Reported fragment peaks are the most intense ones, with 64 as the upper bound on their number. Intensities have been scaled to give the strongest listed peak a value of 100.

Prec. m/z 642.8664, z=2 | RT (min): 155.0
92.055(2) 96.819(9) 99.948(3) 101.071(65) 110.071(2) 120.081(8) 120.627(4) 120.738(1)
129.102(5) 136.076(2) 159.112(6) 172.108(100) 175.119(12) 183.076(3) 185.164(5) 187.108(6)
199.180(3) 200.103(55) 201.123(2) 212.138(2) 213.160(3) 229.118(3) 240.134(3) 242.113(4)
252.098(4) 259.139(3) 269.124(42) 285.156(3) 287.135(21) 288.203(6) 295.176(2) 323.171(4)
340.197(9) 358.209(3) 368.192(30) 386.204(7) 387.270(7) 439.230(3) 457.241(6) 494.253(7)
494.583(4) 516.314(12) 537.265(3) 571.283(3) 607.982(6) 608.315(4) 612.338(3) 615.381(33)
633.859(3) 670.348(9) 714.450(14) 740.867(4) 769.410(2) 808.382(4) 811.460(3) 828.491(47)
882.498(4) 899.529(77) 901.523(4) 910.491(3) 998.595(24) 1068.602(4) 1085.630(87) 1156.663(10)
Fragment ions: 175.119 is y_1 +R, 288.203 is y_2 +L, 387.270 is y_3 +V, 516.314 is y_4 +E, 615.381 is y_5 +V, 714.450 is y_6 +V, 828.491 is y_7 +N, 899.529 is y_8 +A, 998.595 is y_9 +V, 1085.630 is y_10 +S, 1156.663 is y_11 +A, 200.103 is b_2 +(+57.02)-AA, 287.135 is b_3 +S, 386.204 is b_4 +V, 457.241 is b_5 +A, 571.283 is b_6 +N, 670.348 is b_7 +V, 811.460 is y_7-NH3, 882.498 is y_8-NH3, 1068.602 is y_10-NH3, 269.124 is b_3-H2O, 368.192 is b_4-H2O, 439.230 is b_5-H2O, 101.071 is a_1, 172.108 is a_2, 259.139 is a_3, 358.209 is a_4, 633.859 is precursor-H2O(2+), 159.112 is SV-CO internal, 185.164 is VL-CO internal, 187.108 is SV internal, 201.123 is VE-CO internal, 213.160 is VL internal, 229.118 is VE internal, 285.156 is VAN internal
Rank 1: (+57.02)-AASVANVVEVLR
Match confidence: likely
Measured neutral mass: 1283.718 Da

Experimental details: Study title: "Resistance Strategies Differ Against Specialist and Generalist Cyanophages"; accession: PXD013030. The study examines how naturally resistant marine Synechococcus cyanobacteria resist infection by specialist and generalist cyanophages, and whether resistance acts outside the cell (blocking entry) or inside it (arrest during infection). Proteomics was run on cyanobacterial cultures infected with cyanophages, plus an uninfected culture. Cleavage enzyme: trypsin. Spectra were recorded on Q Exactive using HCD fragmentation.